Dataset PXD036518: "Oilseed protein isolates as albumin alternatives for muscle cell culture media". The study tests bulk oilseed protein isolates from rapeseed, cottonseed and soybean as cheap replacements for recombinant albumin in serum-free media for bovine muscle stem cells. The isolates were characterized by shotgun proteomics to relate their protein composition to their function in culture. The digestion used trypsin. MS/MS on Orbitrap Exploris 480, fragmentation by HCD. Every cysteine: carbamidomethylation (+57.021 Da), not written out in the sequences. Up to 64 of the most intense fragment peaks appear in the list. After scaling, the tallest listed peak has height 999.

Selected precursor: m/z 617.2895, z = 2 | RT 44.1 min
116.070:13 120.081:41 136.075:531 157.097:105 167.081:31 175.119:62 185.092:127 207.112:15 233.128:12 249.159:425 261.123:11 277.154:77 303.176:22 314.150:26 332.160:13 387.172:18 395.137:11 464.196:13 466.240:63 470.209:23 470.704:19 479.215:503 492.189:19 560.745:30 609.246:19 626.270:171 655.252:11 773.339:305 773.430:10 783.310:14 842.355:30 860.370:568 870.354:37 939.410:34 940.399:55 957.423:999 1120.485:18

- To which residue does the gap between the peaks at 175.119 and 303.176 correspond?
  Observed 128.057, residue mass 128.059, matched to glutamine (Q).

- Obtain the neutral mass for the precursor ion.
  Neutral mass = 2 × (m/z − 1.00728) = 1232.564 Da.

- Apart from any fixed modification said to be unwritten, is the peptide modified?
  No, nothing to report.

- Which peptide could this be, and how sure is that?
  * IYPSFCYQR [99%]

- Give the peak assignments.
  - y1, 175.119
- y2, 303.176
- y3, 466.240
- y4, 626.270
- y5, 773.339
- y5(2+), 387.172
- y6, 860.370
- y7, 957.423
- y7(2+), 479.215
- y8, 1120.485
- y8(2+), 560.745
- b2, 277.154
- y4-NH3, 609.246
- y6-H2O, 842.355
- y7-H2O, 939.410
- y7-NH3, 940.399
- y7-H2O(2+), 470.209
- y7-NH3(2+), 470.704
- a2, 249.159
- int(PS-CO), 157.097
- int(PS-H2O), 167.081
- int(PS), 185.092
- int(YP-CO), 233.128
- int(YP), 261.123
- int(PSF-H2O), 314.150
- int(PSF), 332.160
- int(SFC), 395.137
- int(PSFC), 492.189
- int(PSFCY), 655.252
- int(PSFCYQ), 783.310
- F immonium, 120.081
- Y immonium, 136.075

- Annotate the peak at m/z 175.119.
  m/z 175.119 corresponds to y1, i.e. the last residue (R), charge 1+.

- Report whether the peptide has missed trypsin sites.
  None were missed.

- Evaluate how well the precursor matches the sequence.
  The calculated value is m/z 617.2897, and the resulting error is -0.3 ppm.